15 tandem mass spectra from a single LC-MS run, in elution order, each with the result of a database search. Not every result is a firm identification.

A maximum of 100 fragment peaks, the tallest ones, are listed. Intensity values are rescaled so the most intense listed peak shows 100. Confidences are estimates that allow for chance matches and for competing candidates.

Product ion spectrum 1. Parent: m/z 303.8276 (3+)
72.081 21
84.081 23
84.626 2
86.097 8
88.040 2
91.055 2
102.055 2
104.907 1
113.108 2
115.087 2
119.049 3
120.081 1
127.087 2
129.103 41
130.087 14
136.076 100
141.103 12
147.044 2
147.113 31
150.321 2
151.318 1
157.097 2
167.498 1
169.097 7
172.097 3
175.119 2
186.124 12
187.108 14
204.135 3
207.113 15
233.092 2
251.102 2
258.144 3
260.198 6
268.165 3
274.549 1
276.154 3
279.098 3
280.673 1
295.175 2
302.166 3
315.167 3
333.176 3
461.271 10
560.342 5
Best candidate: AYDVKE(+57.02)K - long shot; alternatively AYDVK(+57.02)EK - long shot
The doubt is over which residue is modified.
Assigned peaks (best match): Imm-V (72.081), Imm-K-NH3 (84.081), Imm-D (88.040), y1-H2O (129.103), y1-NH3 (130.087), Imm-Y (136.076), y1 (147.113), a2 (207.113), internal-YD-CO (251.102), internal-YD (279.098), y4^2+ (280.673), y2-H2O (315.167), y2 (333.176), y3 (461.271), y4 (560.342)

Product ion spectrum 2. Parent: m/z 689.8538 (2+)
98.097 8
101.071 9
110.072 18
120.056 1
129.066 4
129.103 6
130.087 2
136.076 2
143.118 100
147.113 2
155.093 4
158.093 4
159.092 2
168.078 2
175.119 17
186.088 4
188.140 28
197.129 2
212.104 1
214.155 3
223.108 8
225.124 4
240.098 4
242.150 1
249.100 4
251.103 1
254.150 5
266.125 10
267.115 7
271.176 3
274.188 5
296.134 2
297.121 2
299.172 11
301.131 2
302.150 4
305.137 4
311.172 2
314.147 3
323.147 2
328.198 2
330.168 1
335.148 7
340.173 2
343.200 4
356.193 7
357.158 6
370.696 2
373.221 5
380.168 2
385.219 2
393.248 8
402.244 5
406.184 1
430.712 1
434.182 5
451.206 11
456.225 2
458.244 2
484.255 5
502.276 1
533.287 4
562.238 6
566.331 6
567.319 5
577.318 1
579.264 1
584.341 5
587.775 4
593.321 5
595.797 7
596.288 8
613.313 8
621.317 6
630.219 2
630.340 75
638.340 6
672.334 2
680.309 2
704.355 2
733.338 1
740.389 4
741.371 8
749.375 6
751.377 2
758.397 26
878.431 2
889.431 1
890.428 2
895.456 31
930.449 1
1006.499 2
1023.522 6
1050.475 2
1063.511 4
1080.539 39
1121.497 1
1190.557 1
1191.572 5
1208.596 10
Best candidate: (+57.02)-LQGQHQPMQVR - very likely
Assigned peaks: Imm-Q (101.071), Imm-H (110.072), a1 (143.118), y1-NH3 (158.093), y1 (175.119), internal-QG (186.088), internal-QH (266.125), a2 (271.176), y2 (274.188), b2 (299.172), b5-H2O^2+ (302.150), internal-QGQ (314.147), internal-GQH (323.147), a3 (328.198), b3 (356.193), internal-QPM (357.158), y3-NH3 (385.219), y3 (402.244), internal-QGQH (451.206), internal-PMQV (456.225), b4 (484.255), y4 (533.287), y10-NH3^2+ (596.288), y5-NH3 (613.313), b5 (621.317), y5 (630.340), y6-NH3 (741.371), b6 (749.375), y6 (758.397), y7-NH3 (878.431), y7 (895.456), y8-NH3 (1006.499), y8 (1023.522), y9-NH3 (1063.511), y9 (1080.539), y10-NH3 (1191.572), y10 (1208.596)

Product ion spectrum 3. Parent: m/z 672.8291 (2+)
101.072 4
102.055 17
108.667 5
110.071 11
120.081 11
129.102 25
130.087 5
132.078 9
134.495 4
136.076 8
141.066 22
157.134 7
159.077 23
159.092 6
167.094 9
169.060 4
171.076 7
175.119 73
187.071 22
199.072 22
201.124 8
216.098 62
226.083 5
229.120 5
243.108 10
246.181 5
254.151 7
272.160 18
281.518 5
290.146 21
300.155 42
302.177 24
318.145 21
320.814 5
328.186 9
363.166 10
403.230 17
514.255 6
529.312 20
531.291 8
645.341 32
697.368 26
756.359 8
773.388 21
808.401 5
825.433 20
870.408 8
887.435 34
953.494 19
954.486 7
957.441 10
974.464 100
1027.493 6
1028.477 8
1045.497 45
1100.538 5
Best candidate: ADLASNQNQLDR - near certain
Assigned peaks: Imm-Q (101.072), a2 (159.077), b2-H2O (169.060), y1 (175.119), b2 (187.071), internal-DL-CO (201.124), internal-DL (229.120), internal-NQ (243.108), a3 (272.160), y2 (290.146), b3 (300.155), y3 (403.230), y4-NH3 (514.255), y4 (531.291), y5 (645.341), y6-NH3 (756.359), y6 (773.388), y7-NH3 (870.408), y7 (887.435), y8-NH3 (957.441), y8 (974.464), y9-H2O (1027.493), y9-NH3 (1028.477), y9 (1045.497)

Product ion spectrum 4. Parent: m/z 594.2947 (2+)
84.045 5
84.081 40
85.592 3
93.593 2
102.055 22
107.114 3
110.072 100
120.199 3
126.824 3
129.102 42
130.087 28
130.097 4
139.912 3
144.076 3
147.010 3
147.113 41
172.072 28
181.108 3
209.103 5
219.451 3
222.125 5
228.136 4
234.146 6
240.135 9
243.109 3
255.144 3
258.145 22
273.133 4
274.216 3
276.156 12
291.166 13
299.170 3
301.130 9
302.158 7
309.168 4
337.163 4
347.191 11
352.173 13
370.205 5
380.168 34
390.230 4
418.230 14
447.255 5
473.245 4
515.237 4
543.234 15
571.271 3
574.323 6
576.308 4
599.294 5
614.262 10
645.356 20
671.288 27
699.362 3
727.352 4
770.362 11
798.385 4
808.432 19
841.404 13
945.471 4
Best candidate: (+43.01)-GAAHYAGVAAEK - very likely
Assigned peaks: Imm-E-H2O (84.045), Imm-K-NH3 (84.081), Imm-E (102.055), Imm-H (110.072), y1-H2O (129.102), y1-NH3 (130.087), a2 (144.076), y1 (147.113), b2 (172.072), internal-AH-CO (181.108), internal-AH (209.103), internal-AGV (228.136), b3 (243.109), y2-H2O (258.145), internal-HY-CO (273.133), y2 (276.156), internal-AGVA (299.170), internal-HY (301.130), y3 (347.191), a4 (352.173), b4 (380.168), y4 (418.230), y9^2+ (473.245), a5 (515.237), b5 (543.234), y6 (574.323), b6 (614.262), y7 (645.356), b7 (671.288), b8 (770.362), y8 (808.432), b9 (841.404), y9 (945.471)

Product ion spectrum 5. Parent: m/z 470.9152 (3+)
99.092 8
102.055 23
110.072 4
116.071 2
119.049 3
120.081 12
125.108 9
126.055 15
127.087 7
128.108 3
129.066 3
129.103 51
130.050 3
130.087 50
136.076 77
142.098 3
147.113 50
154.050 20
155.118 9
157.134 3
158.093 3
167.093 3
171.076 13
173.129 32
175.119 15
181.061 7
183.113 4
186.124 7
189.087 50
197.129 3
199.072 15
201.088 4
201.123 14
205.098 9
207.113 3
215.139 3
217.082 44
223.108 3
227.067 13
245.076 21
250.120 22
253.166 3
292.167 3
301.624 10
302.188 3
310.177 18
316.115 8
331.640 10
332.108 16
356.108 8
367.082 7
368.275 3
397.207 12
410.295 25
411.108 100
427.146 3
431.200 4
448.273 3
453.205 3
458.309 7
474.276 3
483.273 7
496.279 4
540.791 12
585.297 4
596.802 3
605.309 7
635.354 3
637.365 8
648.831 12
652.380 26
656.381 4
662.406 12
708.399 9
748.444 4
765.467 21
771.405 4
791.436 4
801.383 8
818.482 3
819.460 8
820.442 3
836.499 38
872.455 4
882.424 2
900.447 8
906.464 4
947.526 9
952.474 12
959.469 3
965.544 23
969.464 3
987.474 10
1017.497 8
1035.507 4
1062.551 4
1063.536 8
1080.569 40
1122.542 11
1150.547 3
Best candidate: LSEDEAIRVSYK picked at isotope +1 - near certain
Assigned peaks: Imm-E (102.055), y1-H2O (129.103), y1-NH3 (130.087), Imm-Y (136.076), y1 (147.113), a2 (173.129), b2-H2O (183.113), b2 (201.123), y2-H2O (292.167), y2 (310.177), internal-DEA (316.115), internal-SED (332.108), y3 (397.207), y8-H2O^2+ (474.276), y8^2+ (483.273), y4 (496.279), y9^2+ (540.791), y10-NH3^2+ (596.802), y10^2+ (605.309), y5-NH3 (635.354), y11^2+ (648.831), y5 (652.380), y6-NH3 (748.444), y6 (765.467), y7-H2O (818.482), y7-NH3 (819.460), y7 (836.499), y8-H2O (947.526), y8 (965.544), y9-H2O (1062.551), y9-NH3 (1063.536), y9 (1080.569)

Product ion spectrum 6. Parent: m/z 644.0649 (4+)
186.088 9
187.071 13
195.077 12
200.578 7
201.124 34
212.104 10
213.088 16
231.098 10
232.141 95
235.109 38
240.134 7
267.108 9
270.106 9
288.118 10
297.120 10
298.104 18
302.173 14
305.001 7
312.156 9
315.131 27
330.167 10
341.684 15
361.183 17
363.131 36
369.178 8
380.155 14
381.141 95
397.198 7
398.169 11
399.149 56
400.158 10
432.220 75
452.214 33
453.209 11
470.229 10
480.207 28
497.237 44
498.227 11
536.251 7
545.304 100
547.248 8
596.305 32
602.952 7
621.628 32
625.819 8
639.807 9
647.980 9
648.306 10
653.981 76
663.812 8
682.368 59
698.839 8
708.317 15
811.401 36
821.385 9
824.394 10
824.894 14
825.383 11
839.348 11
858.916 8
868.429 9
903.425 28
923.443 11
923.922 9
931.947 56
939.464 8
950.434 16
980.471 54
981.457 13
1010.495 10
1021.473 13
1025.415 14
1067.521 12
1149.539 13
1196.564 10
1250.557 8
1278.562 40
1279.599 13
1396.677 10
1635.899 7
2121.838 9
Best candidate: QGETVVPGGTGGHSLE(+57.02)AQEHLAEGR - likely
Assigned peaks: b2 (186.088), internal-GE (187.071), internal-TV (201.124), internal-PGG (212.104), internal-ET-H2O (213.088), internal-ET (231.098), y2 (232.141), internal-EH (267.108), internal-GET-H2O (270.106), internal-GET (288.118), b3-H2O (297.120), b3-NH3 (298.104), internal-ETV-H2O (312.156), b3 (315.131), internal-ETV (330.167), y6^2+ (341.684), y3 (361.183), y7-H2O^2+ (397.198), b4-H2O (398.169), b4-NH3 (399.149), y4 (432.220), y8^2+ (470.229), b5-H2O (497.237), b5-NH3 (498.227), y5 (545.304), b6-H2O (596.305), y18^3+ (621.628), p-NH3^4+ (639.807), y19^3+ (653.981), y6 (682.368), y12^2+ (698.839), y7 (811.401), y15^2+ (824.394), y15^2+ isotope (824.894), y17^2+ (903.425), y18-NH3^2+ (923.443), y18^2+ (931.947), y8 (939.464), y19^2+ (980.471), y9 (1010.495), y20-NH3^2+ (1021.473), y10 (1196.564), y12 (1396.677)

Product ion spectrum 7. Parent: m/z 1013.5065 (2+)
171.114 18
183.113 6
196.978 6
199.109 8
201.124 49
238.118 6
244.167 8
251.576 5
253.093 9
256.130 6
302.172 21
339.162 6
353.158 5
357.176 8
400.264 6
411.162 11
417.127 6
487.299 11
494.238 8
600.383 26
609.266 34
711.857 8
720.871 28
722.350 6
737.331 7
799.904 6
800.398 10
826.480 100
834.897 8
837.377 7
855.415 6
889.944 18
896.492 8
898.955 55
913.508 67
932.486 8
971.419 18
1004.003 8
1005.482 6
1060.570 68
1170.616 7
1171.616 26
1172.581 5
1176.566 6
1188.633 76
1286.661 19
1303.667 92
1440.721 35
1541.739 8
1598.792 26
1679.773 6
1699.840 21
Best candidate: DLPTGTHDQFSPELSRPK picked at isotope +1 - near certain
Assigned peaks: internal-PT-CO (171.114), internal-PT (199.109), a2 (201.124), internal-PTG-H2O (238.118), y2 (244.167), internal-HD (253.093), internal-PTG (256.130), internal-PTGT (357.176), y3 (400.264), internal-GTHD (411.162), y4 (487.299), internal-PTGTH (494.238), y5 (600.383), internal-PTGTHD (609.266), y12-H2O^2+ (711.857), y12^2+ (720.871), b7 (722.350), y14^2+ (799.904), y7 (826.480), b8 (837.377), y16-H2O^2+ (889.944), y8-NH3 (896.492), y16^2+ (898.955), y8 (913.508), p-H2O^2+ (1004.003), y9 (1060.570), y10-H2O (1170.616), y10-NH3 (1171.616), y10 (1188.633), y11-NH3 (1286.661), y11 (1303.667), y12 (1440.721), y14 (1598.792), y15 (1699.840)

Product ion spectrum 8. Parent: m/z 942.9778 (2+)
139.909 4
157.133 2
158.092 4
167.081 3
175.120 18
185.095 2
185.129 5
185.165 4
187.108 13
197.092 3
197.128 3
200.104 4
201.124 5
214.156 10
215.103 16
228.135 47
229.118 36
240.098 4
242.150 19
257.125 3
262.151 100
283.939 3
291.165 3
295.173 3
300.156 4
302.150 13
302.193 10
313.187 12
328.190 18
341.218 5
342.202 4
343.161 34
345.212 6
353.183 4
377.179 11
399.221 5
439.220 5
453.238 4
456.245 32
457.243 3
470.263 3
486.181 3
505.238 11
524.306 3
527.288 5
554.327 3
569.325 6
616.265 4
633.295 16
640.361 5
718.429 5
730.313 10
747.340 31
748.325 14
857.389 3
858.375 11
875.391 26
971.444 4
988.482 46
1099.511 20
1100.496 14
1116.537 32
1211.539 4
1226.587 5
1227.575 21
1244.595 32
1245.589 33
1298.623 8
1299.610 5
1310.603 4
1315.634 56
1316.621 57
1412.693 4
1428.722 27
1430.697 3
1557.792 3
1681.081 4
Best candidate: IDVQLAQQLQNQQDSR picked at isotope +1 - very likely
Assigned peaks: internal-LA-CO (157.133), y1-NH3 (158.092), y1 (175.120), internal-LA (185.129), internal-DV-CO (187.108), internal-AQ (200.104), a2 (201.124), internal-QL-CO (214.156), internal-DV (215.103), internal-VQ (228.135), b2 (229.118), internal-QL (242.150), internal-QQ (257.125), y2 (262.151), internal-QLA (313.187), b3 (328.190), internal-VQL (341.218), internal-DVQ (343.161), y3 (377.179), b4-NH3 (439.220), b4 (456.245), y4 (505.238), b5 (569.325), y5-NH3 (616.265), y5 (633.295), b6 (640.361), y6-NH3 (730.313), y6 (747.340), y7-H2O (857.389), y7-NH3 (858.375), y7 (875.391), y8-NH3 (971.444), y8 (988.482), y9-NH3 (1099.511), y9 (1116.537), y10-H2O (1226.587), y10-NH3 (1227.575), y10 (1244.595), y10 isotope (1245.589), y11-NH3 (1298.623), y11 (1315.634), y12 (1428.722)

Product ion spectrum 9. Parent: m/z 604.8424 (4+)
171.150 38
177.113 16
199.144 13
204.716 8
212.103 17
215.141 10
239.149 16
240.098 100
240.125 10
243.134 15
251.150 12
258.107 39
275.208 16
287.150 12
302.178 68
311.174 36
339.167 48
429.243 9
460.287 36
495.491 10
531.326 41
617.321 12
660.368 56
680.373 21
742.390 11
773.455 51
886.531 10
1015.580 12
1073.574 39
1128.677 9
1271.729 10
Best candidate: EQVVAGTLHHLTLEILEAGQKK picked at isotope +2 - very likely
Assigned peaks: internal-VV-CO (171.150), internal-VV (199.144), internal-TL (215.141), b2-H2O (240.098), internal-LE (243.134), internal-LH (251.150), b2 (258.107), y2 (275.208), b3-H2O (339.167), y4 (460.287), y5 (531.326), y6 (660.368), y7 (773.455), y8 (886.531), y9 (1015.580), y10 (1128.677)

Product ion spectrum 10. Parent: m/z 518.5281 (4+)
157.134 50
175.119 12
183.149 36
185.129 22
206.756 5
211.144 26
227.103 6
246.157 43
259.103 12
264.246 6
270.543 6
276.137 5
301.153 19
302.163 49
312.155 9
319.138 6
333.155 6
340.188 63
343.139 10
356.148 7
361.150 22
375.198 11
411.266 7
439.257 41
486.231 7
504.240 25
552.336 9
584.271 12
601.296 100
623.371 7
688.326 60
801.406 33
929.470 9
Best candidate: ALPLEVISNGFQISPEEAR picked at isotope +1 - very likely
Assigned peaks: a2 (157.134), y1 (175.119), internal-LP-CO (183.149), b2 (185.129), internal-LP (211.144), internal-PE (227.103), y2 (246.157), internal-SNG (259.103), y5^2+ (301.153), internal-NGF (319.138), internal-GFQ (333.155), internal-PLE (340.188), internal-PEE (356.148), y3 (375.198), internal-PLEV (439.257), y4-H2O (486.231), y4 (504.240), internal-PLEVI (552.336), y5-NH3 (584.271), y5 (601.296), b6 (623.371), y6 (688.326), y7 (801.406), y8 (929.470)

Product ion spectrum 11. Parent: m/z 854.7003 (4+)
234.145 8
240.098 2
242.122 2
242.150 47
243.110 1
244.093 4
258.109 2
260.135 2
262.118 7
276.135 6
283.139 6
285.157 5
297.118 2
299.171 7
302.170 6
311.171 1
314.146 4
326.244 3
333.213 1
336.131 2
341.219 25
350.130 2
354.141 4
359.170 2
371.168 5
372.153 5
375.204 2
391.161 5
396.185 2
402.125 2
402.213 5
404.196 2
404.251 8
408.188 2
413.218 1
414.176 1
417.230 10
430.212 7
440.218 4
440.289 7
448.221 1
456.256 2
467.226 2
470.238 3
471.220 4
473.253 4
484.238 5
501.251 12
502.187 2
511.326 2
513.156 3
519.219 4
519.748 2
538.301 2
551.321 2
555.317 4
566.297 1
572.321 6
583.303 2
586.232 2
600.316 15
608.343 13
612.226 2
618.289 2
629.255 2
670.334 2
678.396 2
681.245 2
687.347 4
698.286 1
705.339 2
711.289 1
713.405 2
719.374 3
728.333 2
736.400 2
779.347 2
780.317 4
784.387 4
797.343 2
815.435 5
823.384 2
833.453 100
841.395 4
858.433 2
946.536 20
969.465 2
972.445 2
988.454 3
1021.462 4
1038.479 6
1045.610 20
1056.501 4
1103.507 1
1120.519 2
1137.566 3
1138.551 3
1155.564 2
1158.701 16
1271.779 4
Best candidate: IQVVDDNGQSVFNEQVGQGQIIVIPQGFAVSK picked at isotope +2 - near certain
Assigned peaks: y2 (234.145), internal-EQ-H2O (240.098), b2 (242.150), internal-GQG (243.110), internal-NE (244.093), internal-EQ (258.109), internal-FN (262.118), internal-GFA (276.135), internal-PQG (283.139), internal-QVG (285.157), internal-GQI (299.171), internal-QGQ (314.146), internal-IIV (326.244), y3 (333.213), b3 (341.219), internal-NEQ-H2O (354.141), internal-GQGQ (371.168), internal-NEQ (372.153), internal-GFAV (375.204), internal-FNE (391.161), internal-DDNG (402.125), internal-QGFA (404.196), y4 (404.251), internal-QVGQ (413.218), y8^2+ (417.230), internal-PQGF (430.212), b4 (440.289), internal-SVFN (448.221), internal-NEQV (471.220), internal-FNEQ (519.219), y5 (551.321), b5 (555.317), internal-PQGFAV (600.316), y6 (608.343), b6 (670.334), y7-NH3 (719.374), y7 (736.400), b7 (784.387), y8-H2O (815.435), b8-H2O (823.384), y8 (833.453), b8 (841.395), y9 (946.536), b9 (969.465), b10-H2O (1038.479), y10 (1045.610), b10 (1056.501), b11-H2O (1137.566), b11-NH3 (1138.551), b11 (1155.564), y11 (1158.701), y12 (1271.779)

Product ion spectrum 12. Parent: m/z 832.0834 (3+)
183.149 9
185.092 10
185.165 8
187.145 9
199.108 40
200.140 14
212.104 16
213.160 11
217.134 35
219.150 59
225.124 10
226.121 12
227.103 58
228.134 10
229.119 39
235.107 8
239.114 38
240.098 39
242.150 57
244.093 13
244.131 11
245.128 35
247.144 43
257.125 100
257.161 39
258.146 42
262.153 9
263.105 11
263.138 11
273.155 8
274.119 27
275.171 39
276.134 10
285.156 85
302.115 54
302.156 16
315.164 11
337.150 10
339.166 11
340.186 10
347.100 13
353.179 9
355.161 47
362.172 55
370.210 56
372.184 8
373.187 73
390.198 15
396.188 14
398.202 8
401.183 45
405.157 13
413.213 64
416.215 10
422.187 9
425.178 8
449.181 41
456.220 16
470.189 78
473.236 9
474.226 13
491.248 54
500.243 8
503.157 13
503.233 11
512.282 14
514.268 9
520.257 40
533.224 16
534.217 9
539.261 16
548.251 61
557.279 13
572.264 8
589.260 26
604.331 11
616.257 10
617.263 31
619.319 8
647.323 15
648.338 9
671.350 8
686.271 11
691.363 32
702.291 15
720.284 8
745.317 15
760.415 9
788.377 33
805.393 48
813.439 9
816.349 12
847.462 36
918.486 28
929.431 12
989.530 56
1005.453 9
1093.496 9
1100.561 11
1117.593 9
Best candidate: VFDWVIPEQDFQALNSITDQK picked at isotope +1 - near certain
Assigned peaks: a2 (219.150), b2 (247.144), y2-H2O (257.161), y2-NH3 (258.146), y2 (275.171), internal-LNS (315.164), internal-PEQ-H2O (337.150), internal-IPE (340.186), internal-PEQ (355.161), b3 (362.172), y3-H2O (372.184), y3 (390.198), internal-DWV (401.183), internal-NSIT (416.215), internal-FDW (449.181), internal-PEQD (470.189), y4-H2O (473.236), y4-NH3 (474.226), y4 (491.248), internal-DWVI (514.268), a4 (520.257), b4 (548.251), y5 (604.331), b5 (647.323), y6 (691.363), internal-PEQDFQ (745.317), b6 (760.415), y7-NH3 (788.377), y7 (805.393), y8 (918.486), y9 (989.530), y10-NH3 (1100.561), y10 (1117.593)

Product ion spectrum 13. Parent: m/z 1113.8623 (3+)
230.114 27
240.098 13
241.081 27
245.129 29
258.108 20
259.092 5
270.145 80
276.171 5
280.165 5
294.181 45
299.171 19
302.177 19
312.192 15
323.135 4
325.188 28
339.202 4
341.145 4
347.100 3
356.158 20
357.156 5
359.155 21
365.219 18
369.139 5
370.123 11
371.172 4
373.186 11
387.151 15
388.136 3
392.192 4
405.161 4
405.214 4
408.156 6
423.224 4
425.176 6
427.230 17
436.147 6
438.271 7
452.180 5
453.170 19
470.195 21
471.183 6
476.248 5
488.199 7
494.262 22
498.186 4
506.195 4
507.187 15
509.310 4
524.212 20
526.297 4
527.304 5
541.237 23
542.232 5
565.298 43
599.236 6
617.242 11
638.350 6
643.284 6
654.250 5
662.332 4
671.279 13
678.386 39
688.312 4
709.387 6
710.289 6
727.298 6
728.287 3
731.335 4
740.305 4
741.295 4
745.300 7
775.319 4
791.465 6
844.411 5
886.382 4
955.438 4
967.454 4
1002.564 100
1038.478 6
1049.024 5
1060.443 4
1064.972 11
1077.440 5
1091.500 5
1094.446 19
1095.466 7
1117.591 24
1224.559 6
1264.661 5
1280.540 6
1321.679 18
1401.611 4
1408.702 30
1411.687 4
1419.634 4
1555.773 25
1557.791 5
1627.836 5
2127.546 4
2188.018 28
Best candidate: TQEEEQPLTWPSGNNAFSGFDPNIIAEAFK picked at isotope +2 - near certain
Assigned peaks: b2 (230.114), internal-QE-H2O (240.098), internal-EE-H2O (241.081), internal-QE (258.108), internal-EE (259.092), y2-H2O (276.171), y2 (294.181), internal-PLT (312.192), internal-PNI (325.188), internal-QPL (339.202), b3-H2O (341.145), internal-PSGN (356.158), b3 (359.155), y3 (365.219), internal-QEE-H2O (369.139), internal-EEE-H2O (370.123), internal-WPS (371.172), internal-QEE (387.151), internal-EEE (388.136), internal-PNII (438.271), y4-H2O (476.248), b4 (488.199), y4 (494.262), internal-PNIIA (509.310), internal-PSGNNA (541.237), y5 (565.298), b5-H2O (599.236), b5 (617.242), internal-PNIIAE (638.350), y6 (678.386), b6-H2O (727.298), b6 (745.300), y7 (791.465), b8 (955.438), y9 (1002.564), b9-H2O (1038.478), y10 (1117.591), b10-H2O (1224.559), y11 (1264.661), y12 (1321.679), y13 (1408.702), y14 (1555.773)

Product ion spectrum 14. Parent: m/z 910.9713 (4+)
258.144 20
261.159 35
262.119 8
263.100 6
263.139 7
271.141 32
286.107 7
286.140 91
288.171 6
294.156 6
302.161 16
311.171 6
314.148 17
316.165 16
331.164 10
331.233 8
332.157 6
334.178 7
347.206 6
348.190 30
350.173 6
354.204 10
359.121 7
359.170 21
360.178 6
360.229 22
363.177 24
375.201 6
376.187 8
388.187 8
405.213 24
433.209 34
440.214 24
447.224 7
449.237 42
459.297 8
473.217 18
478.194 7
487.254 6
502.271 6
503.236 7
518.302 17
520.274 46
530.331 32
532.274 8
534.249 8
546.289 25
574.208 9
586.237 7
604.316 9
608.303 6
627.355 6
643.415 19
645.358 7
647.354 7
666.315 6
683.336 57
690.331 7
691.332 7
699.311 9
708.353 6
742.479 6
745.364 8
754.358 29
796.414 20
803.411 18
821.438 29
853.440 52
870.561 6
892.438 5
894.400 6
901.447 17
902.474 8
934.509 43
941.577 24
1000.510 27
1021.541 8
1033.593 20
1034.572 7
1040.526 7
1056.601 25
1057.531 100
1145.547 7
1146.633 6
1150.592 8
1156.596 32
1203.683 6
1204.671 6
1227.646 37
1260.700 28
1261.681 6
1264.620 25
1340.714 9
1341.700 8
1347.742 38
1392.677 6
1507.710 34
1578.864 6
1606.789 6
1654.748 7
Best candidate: GEVFIVPAGHPFTILSQDQDFIAVGFGIYATNSK picked at isotope +2 - very likely
Assigned peaks: a3 (258.144), internal-GFG (262.119), b3 (286.140), y3-NH3 (331.164), internal-GIY (334.178), y3 (348.190), internal-DQD (359.121), internal-VFI (360.229), internal-PAGH (363.177), internal-AVGF (375.201), internal-EVF (376.187), a4 (405.213), b4 (433.209), internal-DFIA (447.224), y4 (449.237), internal-VFIV (459.297), y5-H2O (502.271), y5-NH3 (503.236), y5 (520.274), b5 (546.289), b6-H2O (627.355), b6 (645.358), y6-NH3 (666.315), y6 (683.336), y7 (796.414), y8 (853.440), y9 (1000.510), y10 (1057.531), y11 (1156.596), y12 (1227.646), y13 (1340.714), b15 (1578.864)

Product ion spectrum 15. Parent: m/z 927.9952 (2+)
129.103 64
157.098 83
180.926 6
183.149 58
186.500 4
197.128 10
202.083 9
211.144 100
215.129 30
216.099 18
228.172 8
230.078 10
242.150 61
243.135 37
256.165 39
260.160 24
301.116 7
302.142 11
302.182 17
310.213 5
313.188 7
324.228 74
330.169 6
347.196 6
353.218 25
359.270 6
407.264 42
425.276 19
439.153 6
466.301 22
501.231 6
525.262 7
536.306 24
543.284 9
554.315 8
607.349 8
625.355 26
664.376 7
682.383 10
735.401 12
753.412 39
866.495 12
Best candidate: (+43.01)-LVPLLTEAGAIADNSSQL - toss-up
Assigned peaks: a1 (129.103), b1 (157.098), a2 (228.172), y2-H2O (242.150), y2-NH3 (243.135), b2 (256.165), y2 (260.160), internal-ADN (301.116), internal-VPL (310.213), internal-AGAI (313.188), internal-PLL (324.228), y3-NH3 (330.169), y3 (347.196), b3 (353.218), internal-PLLT (425.276), b4 (466.301), internal-PLLTE (554.315), internal-PLLTEA (625.355)

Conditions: Species: Arabidopsis thaliana. The sample: strain: Col-0; genotype: wild type; extract: heat-stable protein fraction. Proteolysis: trypsin. Fragment spectra were generated by HCD and measured on Q Exactive HF.